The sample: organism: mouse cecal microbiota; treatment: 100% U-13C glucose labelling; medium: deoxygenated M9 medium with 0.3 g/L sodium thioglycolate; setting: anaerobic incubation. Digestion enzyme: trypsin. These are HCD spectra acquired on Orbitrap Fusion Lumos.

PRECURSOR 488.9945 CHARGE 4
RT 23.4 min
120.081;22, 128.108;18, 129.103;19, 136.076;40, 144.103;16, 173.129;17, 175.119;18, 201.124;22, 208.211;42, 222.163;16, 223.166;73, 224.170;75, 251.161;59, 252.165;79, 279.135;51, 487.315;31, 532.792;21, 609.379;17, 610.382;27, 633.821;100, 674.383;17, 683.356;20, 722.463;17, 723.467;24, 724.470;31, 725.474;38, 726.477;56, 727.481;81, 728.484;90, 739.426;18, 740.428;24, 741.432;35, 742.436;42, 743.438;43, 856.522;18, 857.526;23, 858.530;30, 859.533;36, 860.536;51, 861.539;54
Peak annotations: 175.119 = y1, 674.383 = y5, 532.792 = y8++, 633.821 = y10++, 683.356 = y11++, 201.124 = b2, 173.129 = a2, 120.081 = immonium F
ID: ISDGNTVSDFDKEEIKR
Confidence: 90%
Modified residues: none
Elemental formula: C82H133N23O32
Intensity explained: 16%
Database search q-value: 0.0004
Order taken from the database: I1-S2, D3-T6, S8-D9, F10-K12, E13-K16